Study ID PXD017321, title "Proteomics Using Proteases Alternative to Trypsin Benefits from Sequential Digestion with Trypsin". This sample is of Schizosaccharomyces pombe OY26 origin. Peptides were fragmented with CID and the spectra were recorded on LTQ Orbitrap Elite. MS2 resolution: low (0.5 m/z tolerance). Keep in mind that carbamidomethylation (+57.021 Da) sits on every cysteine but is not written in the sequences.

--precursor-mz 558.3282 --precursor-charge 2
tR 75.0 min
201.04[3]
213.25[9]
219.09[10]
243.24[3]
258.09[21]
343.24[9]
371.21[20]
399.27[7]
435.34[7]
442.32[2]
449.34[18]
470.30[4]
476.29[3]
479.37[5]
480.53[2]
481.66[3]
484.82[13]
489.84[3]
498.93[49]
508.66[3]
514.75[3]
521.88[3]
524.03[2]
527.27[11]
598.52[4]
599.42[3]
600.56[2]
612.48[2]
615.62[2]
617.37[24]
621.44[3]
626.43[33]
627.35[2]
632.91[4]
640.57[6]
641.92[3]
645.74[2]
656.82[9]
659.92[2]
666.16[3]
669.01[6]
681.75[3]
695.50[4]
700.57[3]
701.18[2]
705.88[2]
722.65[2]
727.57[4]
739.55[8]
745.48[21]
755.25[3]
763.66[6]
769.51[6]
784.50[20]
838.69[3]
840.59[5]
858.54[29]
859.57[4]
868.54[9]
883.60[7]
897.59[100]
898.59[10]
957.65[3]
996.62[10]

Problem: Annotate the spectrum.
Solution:
y2 +VT: 219.09
y6: 617.37
y7 +K: 745.48
y8 +I: 858.54
y9 +V: 957.65
b3 +TGV: 258.09
b4 +I: 371.21
b8: 784.50
b9 +I: 897.59
b9++: 449.34
b10 +V: 996.62
y8-H2O: 840.59
a4: 343.24
b10++ or y10-H2O++: 498.93
y8 iso1: 859.57
b9 iso1: 898.59

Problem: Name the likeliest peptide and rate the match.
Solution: TGVIKPGMIVT
Assignment confidence: confident, 99%

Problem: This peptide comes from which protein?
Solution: Elongation factor 1-alpha-A (tef101, P0CT53), residues 267 to 277; it is shared, with other genes numbering 1.

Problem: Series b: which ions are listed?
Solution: b3, b4, b8, b9 and b10.

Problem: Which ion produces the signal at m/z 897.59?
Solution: The peak at m/z 897.59 comes from b9, that is, the first 9 residues (TGVIKPGMI), charge 1+.